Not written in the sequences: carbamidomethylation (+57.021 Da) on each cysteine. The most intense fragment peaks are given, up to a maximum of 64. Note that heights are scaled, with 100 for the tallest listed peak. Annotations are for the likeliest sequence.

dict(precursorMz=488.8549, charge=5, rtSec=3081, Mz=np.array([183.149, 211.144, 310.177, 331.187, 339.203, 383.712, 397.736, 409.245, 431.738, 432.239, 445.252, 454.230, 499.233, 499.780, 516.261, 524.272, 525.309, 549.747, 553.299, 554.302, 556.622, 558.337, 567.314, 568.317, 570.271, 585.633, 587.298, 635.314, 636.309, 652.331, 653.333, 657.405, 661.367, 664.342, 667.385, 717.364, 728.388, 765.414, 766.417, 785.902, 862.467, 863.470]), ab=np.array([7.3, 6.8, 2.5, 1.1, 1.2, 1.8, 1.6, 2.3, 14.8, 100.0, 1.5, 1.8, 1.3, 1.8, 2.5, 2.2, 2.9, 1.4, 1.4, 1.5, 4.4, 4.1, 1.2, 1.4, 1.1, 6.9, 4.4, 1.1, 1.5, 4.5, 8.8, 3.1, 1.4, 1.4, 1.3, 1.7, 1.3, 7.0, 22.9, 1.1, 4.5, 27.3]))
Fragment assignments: 445.252 [y4], 558.337 [y5 +I], 657.405 [y6 +V], 397.736 [y7++ +H], 499.780 [y9++ +GF], 728.388 [y13++], 785.902 [y14++ +D], 524.272 [y14+++], 556.622 [y15+++ +P], 585.633 [y16+++ +S], 516.261 [b4], 587.298 [b5 +A], 664.342 [b12++], 499.233 [b4-NH3], 570.271 [b5-NH3]
Call: KICNAVSPDKDVDGFHVINVGR [90%]
Calculated mass: 2439.2329 Da
Precursor mass error: +2.1 ppm
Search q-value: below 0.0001

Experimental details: The origin of the sample is Cricetulus griseus. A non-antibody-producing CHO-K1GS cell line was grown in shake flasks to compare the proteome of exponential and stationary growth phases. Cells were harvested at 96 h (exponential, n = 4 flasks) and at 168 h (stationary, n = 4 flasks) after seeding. Conditions of this sample: strain: CHO-K1GS (non-antibody producing); material: cell pellet; medium: CD FortiCHO with 4 mM L-glutamine; treatment: cycloheximide before harvest; dose: 100 µg/ml for 5 min; time: 96 h (exponential phase). Digestion: trypsin. Data were collected with HCD fragmentation on Orbitrap Eclipse.